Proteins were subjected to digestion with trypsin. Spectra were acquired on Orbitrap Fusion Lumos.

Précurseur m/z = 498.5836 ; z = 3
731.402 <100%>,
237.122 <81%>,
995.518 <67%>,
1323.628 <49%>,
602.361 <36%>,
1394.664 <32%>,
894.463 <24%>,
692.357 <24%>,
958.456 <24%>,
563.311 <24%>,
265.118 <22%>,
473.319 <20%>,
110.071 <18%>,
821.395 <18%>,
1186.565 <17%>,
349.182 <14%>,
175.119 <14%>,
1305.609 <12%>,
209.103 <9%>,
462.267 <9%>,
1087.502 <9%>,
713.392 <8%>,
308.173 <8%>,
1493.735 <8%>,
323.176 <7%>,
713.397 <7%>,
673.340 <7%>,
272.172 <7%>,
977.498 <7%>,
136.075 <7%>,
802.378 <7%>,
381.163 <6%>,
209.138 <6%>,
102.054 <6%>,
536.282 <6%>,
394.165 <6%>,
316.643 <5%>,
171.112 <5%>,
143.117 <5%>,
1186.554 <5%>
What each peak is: y11+ (1323.63), y12+ (1394.66), y6+ (692.36), y8+ (958.46), y5+ (563.31), immonium H (110.07), y7+ (821.40), y10+ (1186.57), y3+ (349.18), y1+ (175.12), y11-H2O+ (1305.61), int(AH) (209.10), y4+ (462.27), y9+ (1087.50), b3+ (308.17), prec+ (1493.74), b6+ (673.34), b7+ (802.38), immonium E (102.05), b5+ (536.28), b2+ (171.11), a2+ (143.12)
Leading candidate: VAHVEHEETLSSR (confident)
Formula: C62H100N20O23 | Theoretical neutral mass: 1492.7270 Da | Precursor mass error: +1.3 ppm | Backbone bonds with an ion: 11 of 12 | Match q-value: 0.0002 | Precursor neutral mass: 1492.729 Da | Order not shown by the fragments: none